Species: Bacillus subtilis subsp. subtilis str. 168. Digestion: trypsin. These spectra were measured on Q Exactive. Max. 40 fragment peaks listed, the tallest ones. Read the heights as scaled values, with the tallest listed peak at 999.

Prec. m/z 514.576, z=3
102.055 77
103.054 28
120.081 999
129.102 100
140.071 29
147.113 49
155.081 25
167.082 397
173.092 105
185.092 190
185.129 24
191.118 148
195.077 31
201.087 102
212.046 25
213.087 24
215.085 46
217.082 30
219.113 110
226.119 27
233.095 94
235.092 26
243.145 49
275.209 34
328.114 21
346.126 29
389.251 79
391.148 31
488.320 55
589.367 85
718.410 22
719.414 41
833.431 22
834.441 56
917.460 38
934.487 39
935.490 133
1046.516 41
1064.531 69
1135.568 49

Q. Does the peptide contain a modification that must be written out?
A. The answer is no.

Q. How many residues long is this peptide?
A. Residue count: 13.

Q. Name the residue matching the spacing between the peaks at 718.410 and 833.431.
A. The residue matching the gap of 115.021 is aspartate (D), residue mass 115.027.

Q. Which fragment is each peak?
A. 147.113 (y1) | 275.209 (y2) | 389.251 (y3) | 488.320 (y4) | 589.367 (y5) | 718.410 (y6) | 833.431 (y7) | 934.487 (y8) | 129.102 (y1-H2O) | 917.460 (y8-NH3) | 102.055 (a1) | 233.095 (a2) | 173.092 (int AE-CO) | 191.118 (int FA-CO) | 201.087 (int AE) | 217.082 (int TD) | 219.113 (int FA) | 243.145 (int NK) | 328.114 (int ETD-H2O) | 346.126 (int ETD) | 120.081 (imm(F))

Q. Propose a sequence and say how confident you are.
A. EMFAETDETVNKK
Estimated confidence: confident

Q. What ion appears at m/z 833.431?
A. That peak, m/z 833.431, is y7: the last 7 residues (DETVNKK), charge 1+.